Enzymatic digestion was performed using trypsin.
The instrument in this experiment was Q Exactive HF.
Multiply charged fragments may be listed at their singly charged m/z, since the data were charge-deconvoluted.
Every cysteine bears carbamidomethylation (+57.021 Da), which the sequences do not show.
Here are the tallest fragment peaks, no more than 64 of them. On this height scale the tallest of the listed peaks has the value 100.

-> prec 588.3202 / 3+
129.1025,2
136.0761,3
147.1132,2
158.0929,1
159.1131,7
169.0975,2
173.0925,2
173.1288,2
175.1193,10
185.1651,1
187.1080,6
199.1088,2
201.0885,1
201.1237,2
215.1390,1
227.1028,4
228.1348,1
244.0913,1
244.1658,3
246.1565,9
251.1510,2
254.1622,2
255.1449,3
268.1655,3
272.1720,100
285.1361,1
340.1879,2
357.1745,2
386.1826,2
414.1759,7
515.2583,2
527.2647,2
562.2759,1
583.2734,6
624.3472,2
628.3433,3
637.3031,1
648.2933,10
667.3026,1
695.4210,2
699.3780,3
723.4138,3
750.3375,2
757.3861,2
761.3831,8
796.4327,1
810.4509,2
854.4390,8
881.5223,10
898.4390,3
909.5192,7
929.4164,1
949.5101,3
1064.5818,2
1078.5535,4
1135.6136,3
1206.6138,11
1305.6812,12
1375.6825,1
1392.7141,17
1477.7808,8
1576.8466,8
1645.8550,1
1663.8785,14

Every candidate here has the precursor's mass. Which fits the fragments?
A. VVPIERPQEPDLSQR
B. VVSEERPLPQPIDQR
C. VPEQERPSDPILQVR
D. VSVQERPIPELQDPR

Option D. Matched b and y fragment ions: 2 for A, 5 for B, 3 for C and 15 for D.

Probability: 99%
Assignments:
272.1720,y2
1663.8785,y14
175.1193,y1
881.5223,a8
854.4390,y7
1576.8466,y13
1477.7808,y12
159.1131,a2
909.5192,b8
583.2734,internal PELQD
187.1080,b2
227.1028,internal PE
628.3433,y5
1135.6136,b10
949.5101,y8-H2O
255.1449,y2-NH3
699.3780,b6
268.1655,b3-H2O
254.1622,y2-H2O
357.1745,internal VQE
515.2583,y4
757.3861,y6
340.1879,internal IPE
1064.5818,y9
169.0975,b2-H2O
199.1088,internal PE-CO
244.0913,internal QD
796.4327,b7
228.1348,internal VQ
1645.8550,y14-H2O
158.0929,y1-NH3